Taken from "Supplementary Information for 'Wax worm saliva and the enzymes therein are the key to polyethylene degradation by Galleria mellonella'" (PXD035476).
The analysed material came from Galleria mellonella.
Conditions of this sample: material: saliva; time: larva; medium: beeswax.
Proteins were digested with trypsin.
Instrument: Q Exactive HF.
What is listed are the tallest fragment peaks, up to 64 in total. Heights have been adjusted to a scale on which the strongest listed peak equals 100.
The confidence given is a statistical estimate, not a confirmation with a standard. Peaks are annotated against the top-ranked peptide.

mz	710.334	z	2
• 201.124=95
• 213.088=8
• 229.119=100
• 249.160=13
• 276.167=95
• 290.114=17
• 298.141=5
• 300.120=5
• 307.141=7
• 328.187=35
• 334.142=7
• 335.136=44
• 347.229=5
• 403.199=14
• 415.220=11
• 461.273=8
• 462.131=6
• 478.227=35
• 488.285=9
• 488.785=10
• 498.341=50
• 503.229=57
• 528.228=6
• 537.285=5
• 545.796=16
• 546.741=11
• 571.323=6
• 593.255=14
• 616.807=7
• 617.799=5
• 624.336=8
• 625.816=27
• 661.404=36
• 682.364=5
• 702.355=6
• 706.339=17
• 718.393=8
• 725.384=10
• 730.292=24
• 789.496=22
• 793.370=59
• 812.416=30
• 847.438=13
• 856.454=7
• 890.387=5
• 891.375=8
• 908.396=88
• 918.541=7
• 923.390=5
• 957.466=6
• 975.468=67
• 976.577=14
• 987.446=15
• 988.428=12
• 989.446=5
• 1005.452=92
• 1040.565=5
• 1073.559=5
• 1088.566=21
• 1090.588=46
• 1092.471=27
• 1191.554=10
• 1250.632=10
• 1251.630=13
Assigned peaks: b(2) at 229.12; a(2) at 201.12; y(2) at 276.17; y(9) at 1005.45; y(8) at 908.40; y(7) at 793.37; y(9)^2 at 503.23; b(3) at 328.19; y(4) at 478.23; y(6) at 706.34; y(9)-H2O at 987.45; y(5) at 593.26; y(9)-NH3 at 988.43; b(4) at 415.22; y(10)^2 at 546.74; y(11) at 1191.55; y(8)-NH3 at 891.38; int(PN[Deamidated]) at 213.09; int(PN[Deamidated]SLD) at 528.23; y(8)-H2O at 890.39; int(SPN[Deamidated]) at 300.12
Leading candidate: DLVSPN[Deamidated]SLDSDTR
Estimated confidence: near certain
Modified residues: deamidation on N6
Formula: C57H94N16O26
Theoretical neutral mass: 1418.6525 Da
Explained intensity: 54%
Backbone bonds with an ion: 9 of 12
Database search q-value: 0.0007
Residues the ladder does not order: D1-L2, S10-D11, T12-R13